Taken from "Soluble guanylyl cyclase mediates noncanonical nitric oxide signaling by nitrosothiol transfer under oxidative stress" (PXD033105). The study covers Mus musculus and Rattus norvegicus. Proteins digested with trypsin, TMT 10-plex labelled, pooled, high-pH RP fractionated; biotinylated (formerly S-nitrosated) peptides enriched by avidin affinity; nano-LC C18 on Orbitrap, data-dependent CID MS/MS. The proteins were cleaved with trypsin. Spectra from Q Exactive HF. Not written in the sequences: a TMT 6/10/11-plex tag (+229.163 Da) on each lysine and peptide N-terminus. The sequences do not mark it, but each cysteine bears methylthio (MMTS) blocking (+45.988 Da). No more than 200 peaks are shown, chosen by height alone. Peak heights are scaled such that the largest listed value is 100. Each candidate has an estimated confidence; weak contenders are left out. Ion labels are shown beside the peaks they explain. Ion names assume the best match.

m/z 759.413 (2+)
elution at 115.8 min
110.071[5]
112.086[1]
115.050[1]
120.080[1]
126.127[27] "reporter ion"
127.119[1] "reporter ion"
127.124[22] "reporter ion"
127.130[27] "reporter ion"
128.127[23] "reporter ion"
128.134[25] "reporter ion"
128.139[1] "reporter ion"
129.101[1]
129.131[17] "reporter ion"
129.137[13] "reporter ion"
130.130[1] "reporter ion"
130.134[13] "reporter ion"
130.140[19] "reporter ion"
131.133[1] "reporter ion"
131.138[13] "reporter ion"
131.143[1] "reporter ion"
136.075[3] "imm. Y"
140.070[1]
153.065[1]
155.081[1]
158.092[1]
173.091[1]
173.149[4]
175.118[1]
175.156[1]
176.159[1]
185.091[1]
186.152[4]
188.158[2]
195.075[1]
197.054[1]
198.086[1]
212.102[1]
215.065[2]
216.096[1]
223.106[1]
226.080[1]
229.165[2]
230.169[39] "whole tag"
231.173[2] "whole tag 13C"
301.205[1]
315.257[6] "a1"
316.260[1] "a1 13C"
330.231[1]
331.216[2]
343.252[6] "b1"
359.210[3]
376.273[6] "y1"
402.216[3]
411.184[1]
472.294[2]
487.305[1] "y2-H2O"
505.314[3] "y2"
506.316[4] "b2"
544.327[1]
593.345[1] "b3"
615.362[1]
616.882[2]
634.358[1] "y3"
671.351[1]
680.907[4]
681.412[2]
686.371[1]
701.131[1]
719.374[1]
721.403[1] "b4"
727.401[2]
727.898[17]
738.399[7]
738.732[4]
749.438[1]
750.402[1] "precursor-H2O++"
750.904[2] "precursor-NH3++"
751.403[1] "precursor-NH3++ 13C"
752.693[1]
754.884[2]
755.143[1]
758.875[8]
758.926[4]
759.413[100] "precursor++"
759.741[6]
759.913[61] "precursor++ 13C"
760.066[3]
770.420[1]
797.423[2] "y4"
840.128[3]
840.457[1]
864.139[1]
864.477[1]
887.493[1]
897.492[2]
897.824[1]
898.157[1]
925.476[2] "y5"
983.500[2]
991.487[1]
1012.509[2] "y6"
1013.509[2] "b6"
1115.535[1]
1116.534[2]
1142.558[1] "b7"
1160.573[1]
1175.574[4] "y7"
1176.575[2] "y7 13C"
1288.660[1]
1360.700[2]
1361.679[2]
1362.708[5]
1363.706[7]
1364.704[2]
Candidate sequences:
1) LYSQYEEK, confident, 99%
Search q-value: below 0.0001; Order not fixed by the main ion series: none